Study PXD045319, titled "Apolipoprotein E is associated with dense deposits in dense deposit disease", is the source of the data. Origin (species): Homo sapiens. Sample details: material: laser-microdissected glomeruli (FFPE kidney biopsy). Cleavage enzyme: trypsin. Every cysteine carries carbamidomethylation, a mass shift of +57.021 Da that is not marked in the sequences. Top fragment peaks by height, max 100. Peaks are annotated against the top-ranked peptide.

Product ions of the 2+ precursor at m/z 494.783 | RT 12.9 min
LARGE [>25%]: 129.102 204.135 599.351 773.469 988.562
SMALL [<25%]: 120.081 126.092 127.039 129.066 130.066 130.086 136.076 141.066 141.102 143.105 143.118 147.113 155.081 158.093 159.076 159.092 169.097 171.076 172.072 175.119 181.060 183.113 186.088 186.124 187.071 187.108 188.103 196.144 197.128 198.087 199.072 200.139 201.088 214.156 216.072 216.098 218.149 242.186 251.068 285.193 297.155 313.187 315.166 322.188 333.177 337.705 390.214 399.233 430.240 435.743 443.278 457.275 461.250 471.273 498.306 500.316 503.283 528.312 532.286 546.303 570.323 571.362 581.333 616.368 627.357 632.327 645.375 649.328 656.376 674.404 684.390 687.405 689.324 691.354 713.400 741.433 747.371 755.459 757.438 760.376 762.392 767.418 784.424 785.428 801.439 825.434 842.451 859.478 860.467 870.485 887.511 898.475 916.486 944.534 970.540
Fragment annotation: 129.102 [y(1)-H2O] | 130.086 [y(1)-NH3] | 147.113 [y(1)] | 159.092 [Imm-W] | 186.124 [y(2)-H2O] | 187.108 [y(2)-NH3] | 188.103 [a(2)] | 198.087 [b(2)-H2O] | 199.072 [b(2)-NH3] | 204.135 [y(2)] | 214.156 [internal-K[Methyl]A] | 216.098 [b(2)] | 242.186 [internal-VK[Methyl]] | 285.193 [internal-K[Methyl]AA] | 297.155 [b(3)-H2O] | 315.166 [b(3)] | 337.705 [y(6)++] | 390.214 [y(3)] | 435.743 [y(8)-NH3++] | 457.275 [b(4)] | 461.250 [y(4)] | 471.273 [internal-K[Methyl]AAW] | 500.316 [a(5)] | 528.312 [b(5)] | 532.286 [y(5)] | 599.351 [b(6)] | 674.404 [y(6)] | 757.438 [a(7)] | 767.418 [b(7)-H2O] | 773.469 [y(7)] | 785.428 [b(7)] | 825.434 [b(8)-NH3] | 842.451 [b(8)] | 870.485 [y(8)-NH3] | 887.511 [y(8)] | 988.562 [precursor]
Proposed sequence: TNVK[Methyl]AAWGK
Assignment confidence: 0.90
Not ruled out: none
Chemical formula: C45H73N13O12; Calculated mass: 987.5502 Da; Share of listed intensity explained: 70%; Backbone bonds with an ion: 8 of 8; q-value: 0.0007; Source protein: Hemoglobin subunit alpha (HBA1, P69905); Protein positions: 9-17; Organism: Homo sapiens; Observed mass: 987.551 Da; Order taken from the database: none